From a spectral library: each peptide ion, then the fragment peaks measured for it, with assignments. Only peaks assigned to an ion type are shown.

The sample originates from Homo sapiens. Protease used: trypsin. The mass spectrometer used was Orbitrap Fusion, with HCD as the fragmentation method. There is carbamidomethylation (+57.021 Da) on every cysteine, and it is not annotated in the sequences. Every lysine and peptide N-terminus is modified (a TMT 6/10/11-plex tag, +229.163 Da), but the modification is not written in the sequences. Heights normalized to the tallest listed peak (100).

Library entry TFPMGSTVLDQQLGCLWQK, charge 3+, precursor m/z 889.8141
[101.071,6] Imm-Q / [159.091,7] Imm-W / [218.059,4] int GC / [229.118,6] int LD / [230.170,22] tag ion
[244.092,16] int DQ / [257.124,9] int QQ / [331.143,8] int LGC / [331.217,9] b1 / [357.178,7] int LDQ
[372.151,10] int DQQ / [376.275,60] y1 / [450.290,4] a2 / [478.286,24] b2 / [485.234,8] int LDQQ
[487.307,12] y2-NH3 / [504.334,72] y2 / [690.414,76] y3 / [706.380,24] b4 / [763.404,16] b5
[803.497,31] y4 / [832.422,9] b6-H2O / [850.431,21] b6 / [923.487,5] a7 / [933.476,36] b7-H2O
[951.481,52] b7 / [963.529,20] y5 / [1020.549,100] y6 / [1032.541,12] b8-H2O / [1050.549,67] b8
[1133.634,45] y7 / [1163.630,46] b9 / [1244.669,5] y8-NH3 / [1261.695,12] y8 / [1278.659,39] b10
[1372.719,5] y9-NH3 / [1378.723,4] a11 / [1389.753,4] y9 / [1406.716,19] b11 / [1504.771,7] y10
[1534.777,11] b12 / [1647.863,4] b13
ID confidence: 90%

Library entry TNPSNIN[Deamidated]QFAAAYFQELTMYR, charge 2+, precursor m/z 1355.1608
[175.119,15] y1 / [230.170,34] tag ion / [281.124,3] int NPS-H2O / [299.135,5] int NPS / [303.222,8] a1
[321.155,4] y2-NH3 / [331.217,28] b1 / [338.182,6] y2 / [405.177,3] int FQE / [412.220,4] int PSNI
[417.265,19] a2 / [427.250,7] b2-H2O / [428.237,4] b2-NH3 / [445.260,73] b2 / [469.222,7] y3
[542.312,4] b3 / [570.270,12] y4 / [601.350,7] a4 / [629.346,17] b4 / [683.355,16] y5
[715.391,13] a5 / [725.379,5] b5-H2O / [743.389,67] b5 / [812.396,7] y6 / [828.477,22] a6
[856.473,48] b6 / [940.459,9] y7 / [953.486,4] b7-H2O / [954.479,10] b7-NH3 / [971.500,100] b7
[1071.558,4] a8 / [1087.523,16] y8 / [1099.561,16] b8 / [1124.532,3] y19-NH3²⁺ / [1133.037,6] y19²⁺
[1218.636,5] a9 / [1246.620,10] b9 / [1250.589,17] y9 / [1317.658,8] b10 / [1321.620,17] y10
[1346.157,14] p-H2O²⁺ / [1346.656,39] p-NH3²⁺ / [1388.704,9] b11 / [1392.655,19] y11 / [1431.751,3] a12
[1459.735,10] b12 / [1463.695,18] y12 / [1610.767,23] y13 / [1622.793,8] b13 / [1720.808,8] y14-H2O
[1721.799,18] y14-NH3 / [1738.825,99] y14 / [1835.843,4] y15-H2O / [1836.835,6] y15-NH3 / [1853.849,48] y15
[1966.943,7] y16
ID confidence: 99%